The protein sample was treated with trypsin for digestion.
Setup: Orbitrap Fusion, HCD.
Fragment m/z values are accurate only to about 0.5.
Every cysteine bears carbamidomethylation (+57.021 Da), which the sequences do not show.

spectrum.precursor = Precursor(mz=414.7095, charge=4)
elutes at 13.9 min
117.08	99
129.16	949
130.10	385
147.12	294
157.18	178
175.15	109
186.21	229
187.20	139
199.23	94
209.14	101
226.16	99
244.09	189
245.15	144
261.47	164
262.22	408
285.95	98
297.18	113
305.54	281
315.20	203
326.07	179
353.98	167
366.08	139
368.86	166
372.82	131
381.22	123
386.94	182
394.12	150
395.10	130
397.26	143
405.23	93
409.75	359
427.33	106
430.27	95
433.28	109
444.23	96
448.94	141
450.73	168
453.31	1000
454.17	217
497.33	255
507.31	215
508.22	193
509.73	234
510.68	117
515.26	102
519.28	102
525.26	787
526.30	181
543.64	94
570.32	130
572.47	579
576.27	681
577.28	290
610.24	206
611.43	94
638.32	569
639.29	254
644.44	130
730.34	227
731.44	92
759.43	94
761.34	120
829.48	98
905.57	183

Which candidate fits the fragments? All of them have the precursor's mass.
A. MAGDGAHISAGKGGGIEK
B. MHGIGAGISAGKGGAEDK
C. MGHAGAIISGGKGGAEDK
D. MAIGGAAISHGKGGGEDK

C. Matching the b and y ions to the spectrum gives 4 for A, 9 for B, 17 for C and 7 for D.

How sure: high, 99%
Matched peaks: [(129.16, "y1-H2O"), (147.12, "y1"), (199.23, "b4^2"), (244.09, "y2-H2O"), (262.22, "y2"), (326.07, "b3"), (381.22, "y8^2"), (397.26, "b4"), (409.75, "y9^2"), (453.31, "y10^2"), (509.73, "y11^2"), (519.28, "y5"), (525.26, "b6"), (526.30, "b6 13C"), (576.27, "y6"), (577.28, "y6 13C"), (638.32, "b7"), (639.29, "b7 13C"), (761.34, "y8")]